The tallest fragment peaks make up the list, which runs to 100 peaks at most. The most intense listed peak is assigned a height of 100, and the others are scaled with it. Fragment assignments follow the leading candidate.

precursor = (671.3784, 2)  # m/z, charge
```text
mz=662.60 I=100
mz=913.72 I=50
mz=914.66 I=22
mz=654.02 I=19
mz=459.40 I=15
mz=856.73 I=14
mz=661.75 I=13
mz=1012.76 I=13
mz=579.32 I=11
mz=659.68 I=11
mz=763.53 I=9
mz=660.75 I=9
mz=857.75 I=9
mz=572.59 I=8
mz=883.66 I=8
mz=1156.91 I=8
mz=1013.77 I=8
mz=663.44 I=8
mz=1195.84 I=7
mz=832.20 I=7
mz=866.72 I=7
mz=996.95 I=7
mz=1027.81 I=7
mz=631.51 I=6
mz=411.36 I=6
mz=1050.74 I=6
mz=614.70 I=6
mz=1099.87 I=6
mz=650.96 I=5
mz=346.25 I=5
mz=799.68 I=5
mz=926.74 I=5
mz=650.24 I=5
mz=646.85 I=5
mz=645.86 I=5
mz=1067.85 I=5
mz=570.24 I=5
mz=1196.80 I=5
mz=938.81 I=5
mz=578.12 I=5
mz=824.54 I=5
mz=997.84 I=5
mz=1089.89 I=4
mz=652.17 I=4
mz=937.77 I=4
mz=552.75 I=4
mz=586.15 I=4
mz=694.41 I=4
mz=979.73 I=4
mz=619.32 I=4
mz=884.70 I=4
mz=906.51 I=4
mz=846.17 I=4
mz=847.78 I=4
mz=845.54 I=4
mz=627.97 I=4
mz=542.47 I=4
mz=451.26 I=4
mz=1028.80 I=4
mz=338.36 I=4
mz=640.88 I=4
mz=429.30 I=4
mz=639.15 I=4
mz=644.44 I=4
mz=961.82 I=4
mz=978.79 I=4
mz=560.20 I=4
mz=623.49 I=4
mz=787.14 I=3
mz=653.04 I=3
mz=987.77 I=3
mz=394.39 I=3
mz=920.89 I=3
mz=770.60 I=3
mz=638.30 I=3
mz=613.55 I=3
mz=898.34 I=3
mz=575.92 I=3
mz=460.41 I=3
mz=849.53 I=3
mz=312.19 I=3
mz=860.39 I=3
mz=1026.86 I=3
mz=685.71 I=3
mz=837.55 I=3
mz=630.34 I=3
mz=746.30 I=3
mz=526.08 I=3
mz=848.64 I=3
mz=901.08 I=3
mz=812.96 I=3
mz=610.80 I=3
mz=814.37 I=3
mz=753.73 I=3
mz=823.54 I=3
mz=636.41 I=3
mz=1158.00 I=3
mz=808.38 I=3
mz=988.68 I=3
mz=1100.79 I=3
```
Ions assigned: 459.40: y4, 572.59: y5, 685.71: y6, 799.68: y7, 856.73: y8, 913.72: y9, 1012.76: y10, 1099.87: y11, 1156.91: y12, 579.32: y12^2, 429.30: b5, 770.60: b9, 883.66: b10, 1067.85: b12, 1195.84: b13, 411.36: b5-H2O, 978.79: b11-H2O, 979.73: b11-NH3, 1050.74: b12-NH3, 662.60: p-H2O^2, 460.41: y4 13C, 857.75: y8 13C, 884.70: b10 13C, 914.66: y9 13C, 1013.77: y10 13C, 1100.79: y11 13C, 1158.00: y12 13C, 1196.80: b13 13C
Leading candidate: NAGSVGGNLILAQK [confident, 99%]
Modified residues: none
Chemical formula: C57H100N18O19
Monoisotopic mass: 1340.7412 Da
Intensity explained: 50%
Backbone bonds with an ion: 11 of 13
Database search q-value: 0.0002

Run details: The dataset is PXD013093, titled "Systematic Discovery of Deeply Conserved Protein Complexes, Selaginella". Organism: Selaginella moellendorffii. Co-fractionation mass spectrometry of a native protein extract from the spike moss Selaginella moellendorffii to discover conserved protein complexes. One extract from green tissue was separated by size exclusion chromatography and by a triple-column ion exchange series, and each fraction was analysed by LC-MS/MS. Sample details: run type: fraction series; material: green tissue; extract: native protein extract, size exclusion chromatography; fraction: SEC fraction 12. enzyme=trypsin. The mass spectrometer used for acquisition was Orbitrap Fusion Lumos. The fragment scans are low resolution (about ±0.5 m/z).